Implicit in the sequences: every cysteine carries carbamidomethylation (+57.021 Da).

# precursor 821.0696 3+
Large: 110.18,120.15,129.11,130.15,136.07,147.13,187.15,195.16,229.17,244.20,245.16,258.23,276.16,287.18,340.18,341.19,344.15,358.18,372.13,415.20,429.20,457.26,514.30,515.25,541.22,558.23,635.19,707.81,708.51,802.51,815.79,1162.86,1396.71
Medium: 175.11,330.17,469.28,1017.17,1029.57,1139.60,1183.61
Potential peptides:
* HGYAFNELDLGKREPVTEEEK, probability 0.90
Backbone bonds with an ion: 8 of 20 | Organism: Escherichia coli | Neutral mass: 2460.187 Da | Order not shown by the fragments: F5-D9, L10-V16, T17-E19
Interpreted peaks: 110.18: imm(H), 120.15: imm(F), 129.11: y1-H2O, 136.07: imm(Y), 147.13: y1, 195.16: b2, 276.16: y2, 330.17: a3, 340.18: b3-H2O, 358.18: b3, 429.20: b4, 558.23: b5-H2O, 635.19: y5, 707.81: y12 2+, 1017.17: y17 2+, 1162.86: y20 2+, 1396.71: y12-H2O

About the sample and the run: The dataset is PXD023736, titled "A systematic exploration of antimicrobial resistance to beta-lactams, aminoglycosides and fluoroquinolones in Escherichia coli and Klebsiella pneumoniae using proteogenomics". Species sampled: Escherichia coli. Sample details: material: cell pellet; medium: Mueller-Hinton II broth; time: overnight culture. Cleavage enzyme: trypsin. The fragmentation method was HCD, and the measurements were made on Orbitrap Fusion Lumos. Expect fragment mass errors of up to 0.5 m/z.